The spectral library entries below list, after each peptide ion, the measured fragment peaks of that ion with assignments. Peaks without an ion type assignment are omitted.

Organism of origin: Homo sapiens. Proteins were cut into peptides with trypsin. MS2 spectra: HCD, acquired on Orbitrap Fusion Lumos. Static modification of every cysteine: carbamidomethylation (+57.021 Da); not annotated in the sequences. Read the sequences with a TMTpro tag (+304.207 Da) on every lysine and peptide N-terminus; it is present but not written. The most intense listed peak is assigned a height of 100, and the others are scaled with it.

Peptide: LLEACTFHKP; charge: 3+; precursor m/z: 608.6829
  110.071;100 (immonium H)
  120.081;44 (immonium F)
  257.139;10 (internal FH-CO)
  285.134;10 (internal FH)
  305.214;92 (cleaved tag)
  343.219;15 (y3^2)
  390.303;6 (a1)
  418.298;32 (b1)
  531.382;31 (b2)
  548.372;92 (y2)
  570.368;26 (internal HK)
  638.837;34 (b8^2)
  660.425;70 (b3)
  685.431;24 (y3)
  703.873;6 (y9^2)
  731.461;58 (b4)
  832.500;7 (y4)
  863.497;8 (a5)
  891.491;36 (b5)
  964.546;7 (a6)
  974.528;28 (b6-H2O)
  992.539;58 (b6)
  1111.612;19 (a7)
  1121.596;27 (b7-H2O)
  1139.607;65 (b7)
  1276.663;6 (b8)
Match confidence: 99%

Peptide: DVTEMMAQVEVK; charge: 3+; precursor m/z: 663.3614
  175.090;4 (internal MA-CO)
  183.112;9 (internal VT-H2O)
  200.103;9 (internal AQ)
  200.139;5 (internal QV-CO)
  201.123;4 (internal VT)
  203.084;6 (internal MA)
  228.134;3 (internal QV)
  229.118;7 (internal VE)
  305.214;11 (cleaved tag)
  331.143;4 (internal MAQ)
  334.125;3 (internal MMA)
  420.241;8 (b1)
  444.778;4 (y5-H2O^2)
  451.320;78 (y1)
  519.310;6 (b2)
  550.388;48 (y2)
  602.346;5 (b3-H2O)
  620.357;9 (b3)
  661.420;10 (y3-H2O)
  679.431;50 (y3)
  721.405;4 (a4)
  749.399;100 (b4)
  778.499;24 (y4)
  852.445;4 (a5)
  862.429;4 (b5-H2O)
  880.440;97 (b5)
  889.533;6 (y5-NH3)
  906.558;4 (y5)
  977.596;3 (y6)
  983.487;3 (a6)
  1011.480;24 (b6)
  1082.517;20 (b7)
  1210.574;4 (b8)
Match confidence: 99%

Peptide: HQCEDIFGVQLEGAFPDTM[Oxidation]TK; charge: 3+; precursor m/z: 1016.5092
  120.081;5 (immonium F)
  213.087;5 (internal PD)
  228.134;4 (internal VQ)
  242.150;4 (internal QL)
  285.156;4 (internal GVQ)
  371.192;3 (internal QLE)
  430.206;7 (b4^2)
  432.224;4 (internal FGVQ)
  442.274;11 (b1)
  451.320;20 (y1)
  474.770;4 (y6-CH4SO^2)
  487.720;93 (b5^2)
  497.764;8 (y6-H2O^2)
  506.769;30 (y6^2)
  544.262;49 (b6^2)
  552.368;20 (y2)
  570.332;10 (b2)
  580.304;10 (y7^2)
  617.796;24 (b7^2)
  635.405;5 (y3-CH4SO)
  646.307;100 (b8^2)
  695.841;25 (b9^2)
  699.404;7 (y3)
  730.362;4 (b3)
  736.453;12 (y4-CH4SO)
  759.870;38 (b10^2)
  800.451;15 (y4)
  816.413;8 (b11^2)
  851.479;5 (y5-CH4SO)
  859.405;6 (b4)
  880.933;8 (b12^2)
  909.445;6 (b13^2)
  915.477;8 (y5)
  948.532;61 (y6-CH4SO)
  974.432;35 (b5)
  994.521;4 (y6-H2O)
  1012.530;71 (y6)
  1059.522;5 (a6)
  1087.516;34 (b6)
  1095.600;12 (y7-CH4SO)
  1159.599;14 (y7)
  1166.635;4 (y8-CH4SO)
  1206.589;4 (a7)
  1223.659;11 (y9-CH4SO)
  1234.584;25 (b7)
  1287.658;10 (y9)
  1291.606;24 (b8)
  1352.702;4 (y10-CH4SO)
  1362.678;7 (a9)
  1390.674;34 (b9)
  1416.700;5 (y10)
  1518.734;9 (b10)
  1760.857;4 (b12)
Match confidence: 99%